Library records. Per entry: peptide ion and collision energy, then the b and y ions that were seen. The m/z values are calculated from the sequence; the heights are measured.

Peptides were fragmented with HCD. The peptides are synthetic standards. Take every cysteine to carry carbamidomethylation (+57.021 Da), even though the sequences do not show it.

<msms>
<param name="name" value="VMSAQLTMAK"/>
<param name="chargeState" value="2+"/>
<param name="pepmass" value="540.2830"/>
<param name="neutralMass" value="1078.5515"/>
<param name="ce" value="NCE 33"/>
<peak_mz>147.113 218.150 231.116 450.238 563.322 691.381 762.418 849.450 980.490</peak_mz>
<intensity>0.15 0.04 0.18 0.20 0.15 0.10 0.14 1.00 0.21</intensity>
<ion>"y1" "y2" "b2" "y4" "y5" "y6" "y7" "y8" "y9"</ion>
</msms>

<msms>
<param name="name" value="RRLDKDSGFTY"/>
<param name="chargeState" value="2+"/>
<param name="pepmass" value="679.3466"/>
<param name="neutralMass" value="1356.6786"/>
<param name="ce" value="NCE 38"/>
<peak_mz>182.081 283.129 313.210 335.211 392.725 426.294 436.241 464.752 538.286 541.320 588.810 669.415 784.442 817.373 928.496</peak_mz>
<intensity>0.32 0.33 0.09 0.16 1.00 0.06 0.06 0.23 0.32 0.44 0.15 0.05 0.10 0.14 0.06</intensity>
<ion>"y1" "y2" "b2" "b5++" "b6++" "b3" "b7++" "b8++" "b9++" "b4" "b10++" "b5" "b6" "y7" "b8"</ion>
</msms>

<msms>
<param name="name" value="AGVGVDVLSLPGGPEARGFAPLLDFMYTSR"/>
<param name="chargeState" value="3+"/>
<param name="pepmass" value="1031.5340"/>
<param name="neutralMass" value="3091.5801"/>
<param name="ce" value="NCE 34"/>
<peak_mz>129.066 175.119 228.134 262.151 285.156 363.199 384.224 499.251 526.262 598.320 788.428 804.371 872.946 919.398 985.993 1014.504 1043.015 1091.541 1148.083 1191.599 1242.619 1248.141 1297.675 1313.656 1355.189 1404.723 1433.234 1517.746</peak_mz>
<intensity>0.02 0.10 0.05 0.02 0.18 0.02 0.06 0.10 0.02 0.06 0.03 0.29 0.11 0.02 0.03 0.03 0.04 1.00 0.15 0.46 0.07 0.37 0.11 0.04 0.25 0.03 0.05 0.03</intensity>
<ion>"b2" "y1" "b3" "y2" "b4" "y3" "b5" "b6" "y4" "b7" "b17++" "y6" "y15++" "y7" "y17++" "y18++" "y19++" "y20++" "y21++" "y22++" "y10" "y23++" "y24++" "y11" "y25++" "y26++" "y27++" "y13"</ion>
</msms>

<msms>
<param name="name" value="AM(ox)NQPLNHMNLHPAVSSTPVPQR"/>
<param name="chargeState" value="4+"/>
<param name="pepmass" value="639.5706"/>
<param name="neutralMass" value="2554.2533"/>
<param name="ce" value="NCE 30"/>
<peak_mz>175.119 200.619 219.080 298.679 303.178 333.123 349.203 400.230 461.181 473.220 499.299 505.571 529.250 562.273 569.814 591.284 596.352 628.988 638.344 640.797 671.318 697.399 699.034 709.327 779.734 784.431 793.372 794.388 817.428 842.906 871.463 885.957 886.422 922.420 929.938 970.532 980.462 1048.047 1138.621 1280.587</peak_mz>
<intensity>0.10 0.08 0.22 0.27 0.02 0.07 0.03 0.99 0.09 0.02 0.09 0.02 0.07 0.05 0.11 0.03 1.00 0.04 0.02 0.05 0.03 0.06 0.21 0.08 0.09 0.08 0.06 0.03 0.05 0.08 0.18 0.04 0.08 0.05 0.05 0.09 0.10 0.06 0.07 0.03</intensity>
<ion>"y1" "y3++" "b2" "y5++" "y2" "b3" "y6++" "y3" "b4" "b12+++" "y4" "b13+++" "b14+++" "b15+++" "y11++" "b16+++" "y5" "y17+++" "y12++" "b11++" "b6" "y6" "y19+++" "b12++" "y21+++" "y7" "b14++" "b22+++" "y15++" "b15++" "y8" "y16++" "b16++" "b8" "b17++" "y9" "b18++" "y19++" "y11" "b11"</ion>
</msms>

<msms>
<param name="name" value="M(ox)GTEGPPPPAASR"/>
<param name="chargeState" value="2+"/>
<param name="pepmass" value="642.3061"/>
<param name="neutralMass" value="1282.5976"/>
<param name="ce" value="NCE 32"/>
<peak_mz>175.119 205.064 262.151 299.669 306.112 333.188 348.195 396.722 404.225 425.233 435.154 492.176 501.278 540.278 589.229 598.331 686.281 695.383 783.334 792.436 849.458 951.424 978.500 1079.548 1136.569</peak_mz>
<intensity>0.03 0.37 0.04 0.06 0.14 0.04 0.10 0.45 0.03 0.02 0.06 0.05 0.12 0.01 0.01 0.33 0.01 0.50 0.01 1.00 0.83 0.01 0.36 0.06 0.04</intensity>
<ion>"y1" "b2" "y2" "y6++" "b3" "y3" "y7++" "y8++" "y4" "y9++" "b4" "b5" "y5" "y11++" "b6" "y6" "b7" "y7" "b8" "y8" "y9" "b10" "y10" "y11" "y12"</ion>
</msms>